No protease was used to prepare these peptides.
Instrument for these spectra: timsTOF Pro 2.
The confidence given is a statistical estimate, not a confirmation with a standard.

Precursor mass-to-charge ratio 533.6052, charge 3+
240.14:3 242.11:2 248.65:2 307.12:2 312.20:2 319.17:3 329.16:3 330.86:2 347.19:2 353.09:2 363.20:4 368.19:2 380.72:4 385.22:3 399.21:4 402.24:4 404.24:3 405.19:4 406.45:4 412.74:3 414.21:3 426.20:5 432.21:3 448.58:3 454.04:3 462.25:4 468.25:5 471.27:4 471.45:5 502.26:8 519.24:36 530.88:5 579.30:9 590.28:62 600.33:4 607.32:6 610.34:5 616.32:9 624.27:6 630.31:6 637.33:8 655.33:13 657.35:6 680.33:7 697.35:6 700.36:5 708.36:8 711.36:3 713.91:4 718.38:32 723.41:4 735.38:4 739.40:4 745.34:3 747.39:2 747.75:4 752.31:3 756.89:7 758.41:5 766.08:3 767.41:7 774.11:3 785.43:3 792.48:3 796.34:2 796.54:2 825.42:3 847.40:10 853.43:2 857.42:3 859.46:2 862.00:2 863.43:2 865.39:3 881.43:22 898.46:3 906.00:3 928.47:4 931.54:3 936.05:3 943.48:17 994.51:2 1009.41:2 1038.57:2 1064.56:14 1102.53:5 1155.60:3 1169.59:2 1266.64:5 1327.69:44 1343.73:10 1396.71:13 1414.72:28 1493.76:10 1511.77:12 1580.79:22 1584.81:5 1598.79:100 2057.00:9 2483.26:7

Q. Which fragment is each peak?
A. 1598.79 is parent, 590.28 is y6, 1327.69 is y13, 519.24 is y5, 718.38 is y7, 1414.72 is y14, 881.43 is b9, 655.33 is b7, 1396.71 is y14-H2O, 1511.77 is y15, 1493.76 is y15-H2O, 637.33 is b7-H2O, 1102.53 is y11, 700.36 is y7-H2O, 432.21 is y4, 319.17 is b7-H2O++, 414.21 is y4-H2O, 863.43 is b9-H2O, 853.43 is a9, 747.39 is y15-H2O++

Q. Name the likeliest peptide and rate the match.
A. SPSPKGTPEKASERAG - near certain

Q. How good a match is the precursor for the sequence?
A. Taking 533.6093 as the calculated m/z, the error equals -7.6 ppm.

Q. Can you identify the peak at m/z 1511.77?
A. m/z 1511.77 corresponds to y15, i.e. the last 15 residues (PSPKGTPEKASERAG), charge 1+.

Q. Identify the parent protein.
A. Band 4.1-like protein 1 (Epb41l1, Q9WTP0), residues 544 to 559.